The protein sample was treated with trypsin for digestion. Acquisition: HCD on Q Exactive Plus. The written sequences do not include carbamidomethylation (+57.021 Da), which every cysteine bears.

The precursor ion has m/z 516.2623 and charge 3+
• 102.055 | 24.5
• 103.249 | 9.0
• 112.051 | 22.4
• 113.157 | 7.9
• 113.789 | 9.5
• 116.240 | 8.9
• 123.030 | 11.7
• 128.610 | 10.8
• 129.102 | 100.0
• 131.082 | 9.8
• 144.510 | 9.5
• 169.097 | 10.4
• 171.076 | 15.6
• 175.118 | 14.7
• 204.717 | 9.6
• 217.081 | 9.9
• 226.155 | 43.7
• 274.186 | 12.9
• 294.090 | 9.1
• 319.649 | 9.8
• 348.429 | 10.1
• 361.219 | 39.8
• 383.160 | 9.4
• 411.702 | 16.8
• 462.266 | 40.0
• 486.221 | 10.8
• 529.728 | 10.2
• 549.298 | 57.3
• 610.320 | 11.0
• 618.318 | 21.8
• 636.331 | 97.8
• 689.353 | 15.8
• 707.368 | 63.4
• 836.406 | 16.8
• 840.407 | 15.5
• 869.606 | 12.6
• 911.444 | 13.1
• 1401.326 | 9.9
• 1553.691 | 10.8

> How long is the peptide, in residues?
15 residues.

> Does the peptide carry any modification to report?
None to report.

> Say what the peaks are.
y1+ (175.12), y2+ (274.19), y3+ (361.22), y4+ (462.27), y5+ (549.30), y6+ (636.33), y7+ (707.37), y8+ (836.41), b2+ (226.16), b8+ (840.41), b9+ (911.44), y6-H2O+ (618.32), y7-H2O+ (689.35), b8-H2O++ (411.70), int PA (169.10), int SE (217.08), int PATSE (486.22), Imm-E (102.06)

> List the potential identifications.
#1 PKPATSEEASSTSVR (0.99)